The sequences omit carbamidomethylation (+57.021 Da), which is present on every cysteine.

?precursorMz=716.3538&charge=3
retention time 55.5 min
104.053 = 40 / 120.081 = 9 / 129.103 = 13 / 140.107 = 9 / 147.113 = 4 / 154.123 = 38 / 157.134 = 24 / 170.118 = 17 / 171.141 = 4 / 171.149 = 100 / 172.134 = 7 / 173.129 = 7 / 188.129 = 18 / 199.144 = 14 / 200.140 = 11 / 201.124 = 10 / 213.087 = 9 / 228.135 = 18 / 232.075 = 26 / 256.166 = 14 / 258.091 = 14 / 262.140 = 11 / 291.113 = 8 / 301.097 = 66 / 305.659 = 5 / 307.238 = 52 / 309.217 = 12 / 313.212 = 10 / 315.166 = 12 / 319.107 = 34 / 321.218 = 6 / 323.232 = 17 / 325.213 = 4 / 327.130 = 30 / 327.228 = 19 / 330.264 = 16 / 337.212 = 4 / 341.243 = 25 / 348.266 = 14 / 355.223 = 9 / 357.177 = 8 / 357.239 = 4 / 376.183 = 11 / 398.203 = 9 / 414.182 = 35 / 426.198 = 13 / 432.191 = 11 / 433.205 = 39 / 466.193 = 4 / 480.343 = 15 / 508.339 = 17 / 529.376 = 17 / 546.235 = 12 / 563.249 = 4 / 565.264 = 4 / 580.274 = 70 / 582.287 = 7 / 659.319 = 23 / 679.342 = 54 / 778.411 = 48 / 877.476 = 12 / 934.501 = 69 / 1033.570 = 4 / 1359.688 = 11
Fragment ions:
147.113	y1
262.140	y2
376.183	y3
433.205	y4
580.274	y5
679.342	y6
778.411	y7
877.476	y8
934.501	y9
1033.570	y10
1359.688	y13
232.075	b2
319.107	b3
432.191	b4
546.235	b5
659.319	b6
129.103	y1-H2O
563.249	y5-NH3
301.097	b3-H2O
414.182	b4-H2O
291.113	a3
171.149	int(VV-CO)
173.129	int(SL-CO)
199.144	int(VV)
200.140	int(LN-CO)
201.124	int(SL)
213.087	int(PD)
228.135	int(LN)
256.166	int(VGV)
315.166	int(SLN)
327.130	int(PDN)
357.177	int(NLE)
426.198	int(PDNV)
582.287	int(PDNVGV)
104.053	imm M
120.081	imm F
Sequence: (carb)-GMSLNLEPDNVGVVVFGNDK
Estimated probability: 90%
Elemental formula: C92H147N25O32S
Error: +1.4 ppm
Backbone bonds with an ion: 16 of 19
Stretches of unproven order: G1-M2, P8-N10

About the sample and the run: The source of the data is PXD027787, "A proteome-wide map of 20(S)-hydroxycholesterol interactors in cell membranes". This sample is of Mus musculus origin. The sample: strain: NIH3T3; material: cell lysate; extract: biotinylated 20(S)-hydroxycholesterol probe pulldown. enzyme=trypsin. Tandem mass spectra were obtained by HCD.